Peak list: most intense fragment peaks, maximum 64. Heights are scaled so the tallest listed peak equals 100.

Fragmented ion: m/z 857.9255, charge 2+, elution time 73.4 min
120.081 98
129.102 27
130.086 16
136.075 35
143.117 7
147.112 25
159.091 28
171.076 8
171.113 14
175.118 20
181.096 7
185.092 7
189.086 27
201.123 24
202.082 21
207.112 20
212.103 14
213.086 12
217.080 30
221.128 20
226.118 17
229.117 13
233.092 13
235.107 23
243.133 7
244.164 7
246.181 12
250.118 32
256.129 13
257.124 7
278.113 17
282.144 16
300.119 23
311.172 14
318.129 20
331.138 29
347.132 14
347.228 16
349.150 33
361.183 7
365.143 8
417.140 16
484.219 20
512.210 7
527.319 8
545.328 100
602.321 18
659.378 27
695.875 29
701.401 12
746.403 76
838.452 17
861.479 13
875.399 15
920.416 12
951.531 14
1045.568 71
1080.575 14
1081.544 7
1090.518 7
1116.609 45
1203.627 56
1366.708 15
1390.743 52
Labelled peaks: y1+ +K at 147.11; y2+ +V at 246.18; y3+ +T at 347.23; y5+ +PT at 545.33; y6+ +N at 659.38; y7+ +S at 746.40; y9+ +WL at 1045.57; y10+ +A at 1116.61; y11+ +S at 1203.63; y11++ at 602.32; y12+ +Y at 1366.71; b2+ +FS at 235.11; b3+ +N at 349.15; b4+ +Y at 512.21; y1-H2O+ at 129.10; y1-NH3+ at 130.09; y5-H2O+ at 527.32; b3-H2O+ at 331.14; a2+ at 207.11; a4+ at 484.22; int LS at 201.12; int SN at 202.08; int NP at 212.10; int NY-CO at 250.12; int NY at 278.11; int SNY-H2O at 347.13; int SNY at 365.14; imm F at 120.08; imm Y at 136.08; imm W at 159.09
Candidate: FSNYSAWLSNPTTVK
How sure: 99%
Molecular formula: C79H115N19O24
Monoisotopic mass: 1713.8362 Da
Precursor error: +0.1 ppm
Explained intensity: 64%
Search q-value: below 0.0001

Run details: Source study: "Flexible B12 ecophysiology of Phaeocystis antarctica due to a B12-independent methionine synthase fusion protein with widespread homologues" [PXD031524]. The sample derives from Phaeocystis antarctica. Protease used: trypsin. MS instrument: Q Exactive.